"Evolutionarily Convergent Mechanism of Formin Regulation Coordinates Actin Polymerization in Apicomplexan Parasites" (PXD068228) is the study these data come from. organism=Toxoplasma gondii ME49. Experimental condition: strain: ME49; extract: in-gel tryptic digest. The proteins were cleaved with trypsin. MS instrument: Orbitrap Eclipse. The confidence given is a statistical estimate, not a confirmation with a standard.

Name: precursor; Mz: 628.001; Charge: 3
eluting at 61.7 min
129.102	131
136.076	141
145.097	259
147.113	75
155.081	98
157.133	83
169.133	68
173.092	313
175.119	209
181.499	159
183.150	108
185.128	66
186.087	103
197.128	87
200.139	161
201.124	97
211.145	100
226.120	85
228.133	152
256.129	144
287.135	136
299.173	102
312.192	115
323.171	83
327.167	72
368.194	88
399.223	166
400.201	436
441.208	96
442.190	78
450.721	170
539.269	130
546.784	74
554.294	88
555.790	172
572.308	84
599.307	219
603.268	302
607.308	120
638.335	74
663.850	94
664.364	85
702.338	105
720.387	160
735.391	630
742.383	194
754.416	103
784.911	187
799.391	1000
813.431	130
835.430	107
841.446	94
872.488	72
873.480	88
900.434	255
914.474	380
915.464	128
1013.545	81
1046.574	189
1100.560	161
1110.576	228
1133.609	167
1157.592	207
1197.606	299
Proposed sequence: TATANLISPLTPVGM[Oxidation]SHR
Confidence: very strong
Modified residues: oxidation on M15 | Elemental formula: C80H136N24O26S | Monoisotopic mass: 1880.9778 Da | Matched intensity: 70% | Cleavages seen: 9 of 17 | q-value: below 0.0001 | Protein: Transmembrane protein (TGME49_253370, S8GTD8) | Location: 328-345 | Precursor neutral mass: 1880.981 Da
Annotation:
129.102	131 <unassigned>
136.076	141 <unassigned>
145.097	259 <a2>
147.113	75 <unassigned>
155.081	98 <b2-H2O>
157.133	83 <unassigned>
169.133	68 <int. PV-CO>
173.092	313 <b2>
175.119	209 <y1>
181.499	159 <unassigned>
183.150	108 <int. PL-CO>
185.128	66 <unassigned>
186.087	103 <int. AN>
197.128	87 <int. PV>
200.139	161 <int. NL-CO>
201.124	97 <int. IS>
211.145	100 <int. PL>
226.120	85 <unassigned>
228.133	152 <int. NL>
256.129	144 <b3-H2O>
287.135	136 <int. TAN>
299.173	102 <int. ANL>
312.192	115 <int. PLT>
323.171	83 <unassigned>
327.167	72 <b4-H2O>
368.194	88 <unassigned>
399.223	166 <int. SPLT>
400.201	436 <y7(2+)>
441.208	96 <b5-H2O>
442.190	78 <b5-NH3>
450.721	170 <y8(2+)>
539.269	130 <y5-CH4SO>
546.784	74 <y10-H2O(2+)>
554.294	88 <b6-H2O>
555.790	172 <y10(2+)>
572.308	84 <b6>
599.307	219 <y11(2+)>
603.268	302 <y5>
607.308	120 <unassigned>
638.335	74 <y6-CH4SO>
663.850	94 <unassigned>
664.364	85 <unassigned>
702.338	105 <y6>
720.387	160 <unassigned>
735.391	630 <y7-CH4SO>
742.383	194 <unassigned>
754.416	103 <b8-H2O>
784.911	187 <unassigned>
799.391	1000 <y7>
813.431	130 <unassigned>
835.430	107 <unassigned>
841.446	94 <unassigned>
872.488	72 <unassigned>
873.480	88 <unassigned>
900.434	255 <y8>
914.474	380 <unassigned>
915.464	128 <unassigned>
1013.545	81 <unassigned>
1046.574	189 <y10-CH4SO>
1100.560	161 <unassigned>
1110.576	228 <y10>
1133.609	167 <y11-CH4SO>
1157.592	207 <unassigned>
1197.606	299 <y11>